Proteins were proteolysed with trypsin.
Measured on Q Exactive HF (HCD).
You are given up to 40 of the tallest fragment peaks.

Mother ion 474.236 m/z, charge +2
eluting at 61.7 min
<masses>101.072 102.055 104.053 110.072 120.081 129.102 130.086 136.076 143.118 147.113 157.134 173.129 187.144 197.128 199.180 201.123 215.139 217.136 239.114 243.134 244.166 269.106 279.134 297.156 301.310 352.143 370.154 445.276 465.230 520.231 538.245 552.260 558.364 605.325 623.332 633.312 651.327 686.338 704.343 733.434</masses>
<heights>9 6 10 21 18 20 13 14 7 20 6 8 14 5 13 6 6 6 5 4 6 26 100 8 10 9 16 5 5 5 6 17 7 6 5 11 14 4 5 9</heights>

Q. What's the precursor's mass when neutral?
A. 946.457 Da, i.e. (m/z − 1.00728) × 2.

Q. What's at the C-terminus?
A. Y, that is, tyrosine.

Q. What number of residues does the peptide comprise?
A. Number of residues: 8.

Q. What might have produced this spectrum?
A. MHTISVPY - very likely

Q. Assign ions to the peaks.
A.
y2 279.134
b2 269.106
H immonium 110.072
b5-H2O 552.260
b3 370.154
Y immonium 136.076
int TI-CO 187.144
b6-H2O 651.327
M immonium 104.053
b3-H2O 352.143
int IS-CO 173.129
int TI 215.139
int IS 201.123
y4 465.230
int VP 197.128
int HT 239.114

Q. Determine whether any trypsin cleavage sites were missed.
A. None were missed.